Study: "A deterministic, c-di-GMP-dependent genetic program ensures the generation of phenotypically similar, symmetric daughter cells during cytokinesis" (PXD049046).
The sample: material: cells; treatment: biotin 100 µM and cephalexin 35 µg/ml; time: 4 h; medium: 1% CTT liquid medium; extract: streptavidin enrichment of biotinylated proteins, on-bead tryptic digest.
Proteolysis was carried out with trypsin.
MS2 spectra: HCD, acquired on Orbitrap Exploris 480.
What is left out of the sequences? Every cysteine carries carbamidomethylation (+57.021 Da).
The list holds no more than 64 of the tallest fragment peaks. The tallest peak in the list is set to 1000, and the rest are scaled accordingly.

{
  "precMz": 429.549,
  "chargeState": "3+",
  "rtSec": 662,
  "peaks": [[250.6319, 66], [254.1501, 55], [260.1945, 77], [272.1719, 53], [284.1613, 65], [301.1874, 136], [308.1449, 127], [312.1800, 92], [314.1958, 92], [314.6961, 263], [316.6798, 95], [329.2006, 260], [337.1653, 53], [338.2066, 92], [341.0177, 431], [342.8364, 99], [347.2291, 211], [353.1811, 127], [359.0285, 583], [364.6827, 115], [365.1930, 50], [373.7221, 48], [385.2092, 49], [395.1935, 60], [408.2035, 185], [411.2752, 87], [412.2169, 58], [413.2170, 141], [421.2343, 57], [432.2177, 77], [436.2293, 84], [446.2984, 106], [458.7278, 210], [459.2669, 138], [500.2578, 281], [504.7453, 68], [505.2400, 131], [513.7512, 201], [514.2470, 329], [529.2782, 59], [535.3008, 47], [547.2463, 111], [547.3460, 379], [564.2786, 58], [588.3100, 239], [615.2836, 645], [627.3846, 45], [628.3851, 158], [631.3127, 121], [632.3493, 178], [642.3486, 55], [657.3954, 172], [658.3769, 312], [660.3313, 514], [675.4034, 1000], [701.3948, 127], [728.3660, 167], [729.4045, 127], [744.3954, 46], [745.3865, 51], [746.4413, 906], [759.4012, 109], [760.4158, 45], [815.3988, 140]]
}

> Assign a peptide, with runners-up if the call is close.
ELQTSIDSTHR
ID confidence: 99%

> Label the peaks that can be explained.
312.1800 y2, 500.2578 y4, 250.6319 y4^2, 615.2836 y5, 308.1449 y5^2, 728.3660 y6, 364.6827 y6^2, 815.3988 y7, 408.2035 y7^2, 458.7278 y8^2, 513.7512 y9-18^2, 514.2470 y9-17^2, 353.1811 b3-18
Probable co-eluting peptide: LAQTVTVK (2+), giving 347.2291 y3, 446.2984 y4, 547.3460 y5, 675.4034 y6, 746.4413 y7